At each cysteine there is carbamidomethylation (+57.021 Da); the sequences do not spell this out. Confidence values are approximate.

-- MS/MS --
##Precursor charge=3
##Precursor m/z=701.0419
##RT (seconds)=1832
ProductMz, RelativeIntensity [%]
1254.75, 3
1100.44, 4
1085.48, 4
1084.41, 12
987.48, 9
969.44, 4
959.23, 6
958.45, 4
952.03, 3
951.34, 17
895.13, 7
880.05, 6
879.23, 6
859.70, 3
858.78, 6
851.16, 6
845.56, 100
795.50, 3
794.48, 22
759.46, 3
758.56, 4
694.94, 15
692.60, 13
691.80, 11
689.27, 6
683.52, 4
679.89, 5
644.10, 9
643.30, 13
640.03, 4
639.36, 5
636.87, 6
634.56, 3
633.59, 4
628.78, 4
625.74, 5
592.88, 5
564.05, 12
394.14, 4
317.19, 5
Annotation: y12^2+ = 625.74; y13^2+ +D = 683.52; y16^2+ +PQV = 845.56; y16^3+ = 564.05; y17^2+ +V = 895.13; y18^2+ +L = 951.34; y19^2+ +A = 987.48; y5-H2O = 643.30
Likeliest peptide: QALVPQVDGLTSGSSKLNMR (90%)
Intensity explained: 46%
Bond coverage: 6 of 19
Source protein: Lipoprotein (lp_1812, F9UPF5)
Neutral mass: 2100.104 Da
Order not shown by the fragments: P5-V7, G9-R20

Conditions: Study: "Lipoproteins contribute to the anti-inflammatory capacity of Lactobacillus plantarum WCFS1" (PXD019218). Sample source (organism): Lactiplantibacillus plantarum WCFS1. The sample: strain: WCFS1; material: culture supernatant proteins; medium: chemically defined medium; extract: TCA precipitation, SDS-PAGE gel slices; genotype: lgt deletion mutant; fraction: gel slice 5. The peptides come from proteins digested with trypsin. Spectra from LTQ Orbitrap, fragmentation method CID. Fragment masses are of low resolution, good to about 0.5 m/z.